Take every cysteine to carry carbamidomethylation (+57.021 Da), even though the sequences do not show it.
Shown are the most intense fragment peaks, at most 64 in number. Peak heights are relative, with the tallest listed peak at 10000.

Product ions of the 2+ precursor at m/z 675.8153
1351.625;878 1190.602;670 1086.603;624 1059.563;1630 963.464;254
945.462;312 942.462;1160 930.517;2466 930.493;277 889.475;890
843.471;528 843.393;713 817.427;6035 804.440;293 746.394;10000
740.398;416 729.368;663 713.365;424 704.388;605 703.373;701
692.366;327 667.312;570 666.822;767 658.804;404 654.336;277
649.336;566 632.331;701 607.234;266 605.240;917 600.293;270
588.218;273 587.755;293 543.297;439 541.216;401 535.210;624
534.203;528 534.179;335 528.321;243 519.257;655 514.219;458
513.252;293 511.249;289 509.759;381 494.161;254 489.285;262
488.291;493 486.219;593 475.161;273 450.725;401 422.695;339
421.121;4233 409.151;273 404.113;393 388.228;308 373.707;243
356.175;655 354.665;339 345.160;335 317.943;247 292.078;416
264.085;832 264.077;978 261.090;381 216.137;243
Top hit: CMELAPNFAAAR (confidence 99%)
Chemical formula: C57H91N17O17S2
Calculated monoisotopic mass: 1349.6220 Da
Intensity explained: 60%
Backbone bonds with an ion: 7 of 11
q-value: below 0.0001
Protein match: Tetratricopeptide repeat family protein (CCNA_03228, A0A0H3CBU7)
Order taken from the database: N7-F8, A9-R12
Fragment annotation: y7 = 746.394 | y8 = 817.427 | b3 = 421.121 | y9 = 930.517 | y10 = 1059.563 | b5 = 605.240 | a2 = 264.085 | precursor-H2O++ = 666.822 | y11 = 1190.602 | y7-NH3 = 729.368 | precursor-NH3++ = 667.312 | y6 = 649.336 | b4 = 534.203 | b2 = 292.078 | internal ME = 261.090 | y4 = 388.228 | y7++ = 373.707

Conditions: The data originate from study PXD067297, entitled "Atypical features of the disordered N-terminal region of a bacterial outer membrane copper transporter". Source organism: Caulobacter vibrioides NA1000. The sample: strain: NA1000; medium: PYE. Enzymatic digestion was performed using trypsin. Instrument: timsTOF Pro.